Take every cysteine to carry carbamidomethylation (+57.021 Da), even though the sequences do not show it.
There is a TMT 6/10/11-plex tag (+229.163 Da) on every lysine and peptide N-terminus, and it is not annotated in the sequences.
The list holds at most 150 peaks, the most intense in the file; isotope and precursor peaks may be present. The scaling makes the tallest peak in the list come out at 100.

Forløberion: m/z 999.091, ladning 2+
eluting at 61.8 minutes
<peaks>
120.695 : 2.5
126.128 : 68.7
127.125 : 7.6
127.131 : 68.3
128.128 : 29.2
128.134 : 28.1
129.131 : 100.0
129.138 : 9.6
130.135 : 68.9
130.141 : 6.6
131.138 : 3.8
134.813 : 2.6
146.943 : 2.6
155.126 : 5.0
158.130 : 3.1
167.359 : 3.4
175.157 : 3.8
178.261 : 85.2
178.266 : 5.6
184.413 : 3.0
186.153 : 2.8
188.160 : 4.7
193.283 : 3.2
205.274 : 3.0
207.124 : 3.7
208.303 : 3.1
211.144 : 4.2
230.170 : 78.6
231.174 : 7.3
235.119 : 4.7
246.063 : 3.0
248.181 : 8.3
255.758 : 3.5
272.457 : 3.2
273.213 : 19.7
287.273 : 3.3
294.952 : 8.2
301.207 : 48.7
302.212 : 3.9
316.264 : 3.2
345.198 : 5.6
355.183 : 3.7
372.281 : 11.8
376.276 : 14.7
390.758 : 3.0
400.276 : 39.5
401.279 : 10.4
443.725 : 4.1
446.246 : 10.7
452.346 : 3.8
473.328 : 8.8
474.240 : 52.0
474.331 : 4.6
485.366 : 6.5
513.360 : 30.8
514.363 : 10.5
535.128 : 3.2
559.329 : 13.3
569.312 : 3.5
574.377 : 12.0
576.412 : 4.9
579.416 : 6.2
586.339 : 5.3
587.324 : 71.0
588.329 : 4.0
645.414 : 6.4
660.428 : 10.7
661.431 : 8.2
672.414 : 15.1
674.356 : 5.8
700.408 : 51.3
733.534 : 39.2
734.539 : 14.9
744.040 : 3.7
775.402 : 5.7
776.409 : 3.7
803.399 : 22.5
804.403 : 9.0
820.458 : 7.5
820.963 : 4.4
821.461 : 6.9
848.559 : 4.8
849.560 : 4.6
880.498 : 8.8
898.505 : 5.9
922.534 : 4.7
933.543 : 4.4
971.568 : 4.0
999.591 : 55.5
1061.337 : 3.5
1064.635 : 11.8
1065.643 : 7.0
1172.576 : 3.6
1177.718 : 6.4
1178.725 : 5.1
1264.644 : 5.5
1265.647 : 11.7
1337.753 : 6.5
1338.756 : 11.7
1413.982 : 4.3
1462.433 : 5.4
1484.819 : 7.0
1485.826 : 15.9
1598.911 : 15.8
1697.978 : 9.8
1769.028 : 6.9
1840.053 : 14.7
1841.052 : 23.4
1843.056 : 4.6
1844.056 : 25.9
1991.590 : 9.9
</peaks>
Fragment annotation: 126.128 tag reporter, 127.125 tag reporter, 127.131 tag reporter, 128.128 tag reporter, 128.134 tag reporter, 129.131 tag reporter, 129.138 tag reporter, 130.135 tag reporter, 130.141 tag reporter, 131.138 tag reporter, 230.170 intact tag, 231.174 intact tag isotope, 273.213 a1, 301.207 b1, 302.212 b1 isotope, 372.281 a2, 376.276 y1, 400.276 b2, 401.279 b2 isotope, 485.366 a3, 513.360 b3, 514.363 b3 isotope, 660.428 b4, 661.431 b4 isotope, 733.534 y2, 734.539 y2 isotope, 820.458 b5, 821.461 b5 isotope, 848.559 y3, 849.560 y3 isotope, 933.543 b6, 1064.635 y5, 1065.643 y5 isotope, 1177.718 y6, 1178.725 y6 isotope, 1264.644 b9, 1337.753 y7, 1484.819 y8
Best hit: AVLFCLSEDKK 99%
Explained intensity: 52% | Bonds covered: 9 of 10 | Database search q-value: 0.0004 | Protein match: Cofilin 1, non-muscle (Cfl1, A0A8C2MXJ7) | Protein positions: 36-46 | Neutral mass: 1996.167 Da
Probably co-isolated: IEDSEPHIPLIDDTDAEDDAPTK (3+, m/z 998.83): 574.377 y3, 587.324 b3, 645.414 y4, 674.356 b4, 803.399 b5

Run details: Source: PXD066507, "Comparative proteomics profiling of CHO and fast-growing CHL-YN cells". The sample was taken from Cricetulus griseus. Protein cleavage by trypsin. Acquired on Orbitrap Fusion Lumos with HCD.